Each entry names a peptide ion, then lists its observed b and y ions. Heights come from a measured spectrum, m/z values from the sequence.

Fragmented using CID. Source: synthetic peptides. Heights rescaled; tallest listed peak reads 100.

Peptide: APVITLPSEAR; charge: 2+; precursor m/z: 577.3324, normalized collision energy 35
169.0972	3	b(2)
175.1190	1	y(1)
246.1561	6	y(2)
268.1656	14	b(3)
280.1454	1	y(5) 2+
336.6874	2	y(6) 2+
375.1987	2	y(3)
381.2496	19	b(4)
387.2112	1	y(7) 2+
443.7533	1	y(8) 2+
462.2307	3	y(4)
482.2973	12	b(5)
493.2875	2	y(9) 2+
541.8138	13	y(10) 2+
559.2834	100	y(5)
595.3813	24	b(6)
672.3675	34	y(6)
692.4341	1	b(7)
773.4152	84	y(7)
779.4662	5	b(8)
886.4993	38	y(8)
908.5088	6	b(9)
979.5459	1	b(10)
985.5677	13	y(9)
1082.6205	1	y(10)

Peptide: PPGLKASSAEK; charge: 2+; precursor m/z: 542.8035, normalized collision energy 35
195.1128	2	b(2)
252.1343	1	b(3)
261.1319	1	y(5) 2+
276.1554	2	y(2)
282.6788	1	b(6) 2+
296.6505	1	y(6) 2+
326.1949	1	b(7) 2+
347.1925	2	y(3)
360.6980	1	y(7) 2+
365.2183	5	b(4)
405.2294	1	b(9) 2+
417.2400	1	y(8) 2+
434.2245	1	y(4)
445.7507	13	y(9) 2+
469.7507	6	b(10) 2+
493.3133	6	b(5)
494.2771	100	y(10) 2+
521.2566	6	y(5)
564.3504	1	b(6)
592.2937	9	y(6)
651.3824	1	b(7)
720.3887	7	y(7)
738.4145	1	b(8)
809.4516	7	b(9)
833.4727	2	y(8)
890.4942	9	y(9)
938.4942	22	b(10)
987.5469	10	y(10)

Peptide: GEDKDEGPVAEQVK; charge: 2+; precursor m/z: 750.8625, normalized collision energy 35
246.1812	3	y(2)
302.0983	3	b(3)
366.1458	1	b(7) 2+
374.2398	7	y(3)
414.6721	1	b(8) 2+
430.1932	7	b(4)
464.2064	1	b(9) 2+
499.7249	1	b(10) 2+
503.2824	15	y(4)
536.2695	1	y(10) 2+
545.2202	34	b(5)
564.2462	3	b(11) 2+
574.3195	41	y(5)
600.3170	45	y(11) 2+
628.2755	5	b(12) 2+
657.8304	100	y(12) 2+
673.3879	5	y(6)
674.2628	40	b(6)
677.8097	2	b(13) 2+
731.2842	13	b(7)
770.4407	31	y(7)
827.4622	95	y(8)
828.3370	28	b(8)
927.4054	28	b(9)
956.5048	58	y(9)
998.4425	13	b(10)
1071.5317	80	y(10)
1127.4851	16	b(11)
1199.6266	2	y(11)
1255.5437	12	b(12)
1314.6536	2	y(12)
1354.6121	18	b(13)

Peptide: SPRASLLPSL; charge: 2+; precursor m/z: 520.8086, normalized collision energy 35
185.0921	5	b(2)
219.1339	3	y(2)
250.1348	1	b(5) 2+
316.1867	69	y(3)
341.1932	1	b(3)
363.2189	1	b(7) 2+
411.7452	8	b(8) 2+
412.2303	8	b(4)
428.7662	1	y(8) 2+
429.2708	5	y(4)
455.2613	13	b(9) 2+
477.2926	1	y(9) 2+
499.2623	1	b(5)
542.3548	1	y(5)
612.3464	5	b(6)
629.3868	1	y(6)
700.4240	1	y(7)
725.4304	100	b(7)
822.4832	1	b(8)
856.5251	1	y(8)
909.5153	1	b(9)
953.5778	1	y(9)

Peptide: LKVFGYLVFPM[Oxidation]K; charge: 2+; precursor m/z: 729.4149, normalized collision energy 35
242.1863	22	b(2)
294.1482	4	y(2)
341.2547	23	b(3)
391.2010	58	y(3)
411.2496	1	b(7) 2+
457.2462	1	y(7) 2+
488.3231	16	b(4)
534.3181	1	b(9) 2+
538.2694	77	y(4)
545.3446	9	b(5)
559.2912	1	y(9) 2+
582.8444	1	b(10) 2+
608.8254	1	y(10) 2+
637.3378	26	y(5)
656.3621	2	b(11) 2+
672.8729	27	y(11) 2+
708.4079	25	b(6)
750.4219	27	y(6)
821.4920	25	b(7)
913.4852	21	y(7)
920.5604	82	b(8)
970.5067	54	y(8)
1067.6288	74	b(9)
1117.5751	90	y(9)
1164.6815	3	b(10)
1216.6434	100	y(10)
1311.7169	7	b(11)

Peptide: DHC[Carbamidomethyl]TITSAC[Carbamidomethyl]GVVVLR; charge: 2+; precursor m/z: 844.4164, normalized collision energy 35
253.0931	11	b(2)
288.2030	4	y(2)
387.2714	10	y(3)
408.1713	2	b(7) 2+
413.1238	15	b(3)
437.2524	1	y(8) 2+
486.3398	17	y(4)
514.1714	8	b(4)
531.2922	2	y(10) 2+
552.2159	2	b(10) 2+
585.4083	6	y(5)
601.7501	3	b(11) 2+
627.2555	19	b(5)
638.3581	5	y(12) 2+
642.4297	15	y(6)
651.2843	2	b(12) 2+
718.3734	7	y(13) 2+
728.3032	13	b(6)
757.3605	5	b(14) 2+
786.9029	43	y(14) 2+
802.4604	36	y(7)
815.3352	9	b(7)
873.4975	27	y(8)
886.3723	10	b(8)
960.5295	44	y(9)
1046.4030	9	b(9)
1061.5771	100	y(10)
1103.4244	2	b(10)
1174.6613	26	y(11)
1202.4929	17	b(11)
1275.7090	28	y(12)
1301.5613	15	b(12)
1400.6296	8	b(13)
1435.7396	33	y(13)
1513.7137	6	b(14)

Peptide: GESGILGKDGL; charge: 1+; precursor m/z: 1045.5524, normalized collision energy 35
304.1503	1	y(3)
331.1248	1	b(4)
432.2453	21	y(4)
444.2089	10	b(5)
489.2667	53	y(5)
557.2930	19	b(6)
602.3508	52	y(6)
614.3144	12	b(7)
715.4349	7	y(7)
742.4094	21	b(8)
772.4564	15	y(8)
857.4363	100	b(9)
859.4883	71	y(9)
914.4578	58	b(10)
988.5309	1	y(10)

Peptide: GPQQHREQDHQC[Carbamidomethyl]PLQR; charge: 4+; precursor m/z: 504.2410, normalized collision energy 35
155.0815	2	b(2)
175.1190	3	y(1)
257.1608	13	y(4) 2+
283.1401	2	b(3)
303.1775	8	y(2)
321.1581	1	b(8) 3+
337.1761	3	y(5) 2+
352.6830	3	b(6) 2+
359.5005	1	b(9) 3+
394.5208	2	y(9) 3+
401.2054	22	y(6) 2+
405.1868	5	b(10) 3+
411.1987	19	b(4)
416.2616	7	y(3)
417.2043	3	b(7) 2+
437.5351	2	y(10) 3+
447.8730	47	b(11) 3+
469.7349	9	y(7) 2+
481.2336	6	b(8) 2+
489.5688	31	y(11) 3+
513.3143	88	y(4)
533.5674	2	b(13) 3+
535.2551	26	y(12) 3+
538.7470	14	b(9) 2+
548.2576	5	b(5)
571.2621	2	b(14) 3+
577.9413	29	y(13) 3+
591.2776	1	y(9) 2+
607.2765	100	b(10) 2+
613.9483	3	b(15) 3+
620.6274	43	y(14) 3+
652.9784	3	y(15) 3+
655.7990	5	y(10) 2+
671.3058	26	b(11) 2+
673.3450	26	y(5)
704.3587	1	b(6)
733.8495	1	y(11) 2+
751.3211	11	b(12) 2+
801.4036	4	y(6)
802.3790	2	y(12) 2+
833.4012	1	b(7)
856.3895	2	b(14) 2+
920.4188	1	b(15) 2+
938.4625	1	y(7)
961.4598	1	b(8)
978.9639	1	y(15) 2+
1076.4868	3	b(9)

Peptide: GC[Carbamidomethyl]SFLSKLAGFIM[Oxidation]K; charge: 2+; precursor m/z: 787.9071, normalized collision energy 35
294.1482	23	y(2)
305.0914	3	b(3)
398.2253	1	y(7) 2+
407.2323	24	y(3)
447.2311	1	b(8) 2+
452.1598	6	b(4)
462.2728	2	y(8) 2+
482.7497	2	b(9) 2+
511.2604	1	b(10) 2+
554.3007	14	y(4)
562.3308	8	y(10) 2+
565.2439	16	b(5)
584.7946	7	b(11) 2+
611.3221	79	y(5)
635.8651	18	y(11) 2+
641.3367	5	b(12) 2+
652.2759	25	b(6)
679.3810	47	y(12) 2+
682.3593	72	y(6)
714.8544	9	b(13) 2+
759.3964	55	y(13) 2+
780.3709	10	b(7)
795.4433	33	y(7)
893.4550	60	b(8)
923.5383	43	y(8)
964.4921	77	b(9)
1010.5703	100	y(9)
1021.5135	18	b(10)
1123.6544	41	y(10)
1168.5819	38	b(11)
1270.7228	11	y(11)
1281.6660	48	b(12)
1357.7548	11	y(12)
1428.7014	16	b(13)

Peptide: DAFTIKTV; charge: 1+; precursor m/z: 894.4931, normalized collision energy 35
334.1397	5	b(3)
347.2289	20	y(3)
435.1874	22	b(4)
460.3130	7	y(4)
548.2715	25	b(5)
561.3607	7	y(5)
676.3665	7	b(6)
708.4291	7	y(6)
777.4141	100	b(7)
779.4662	18	y(7)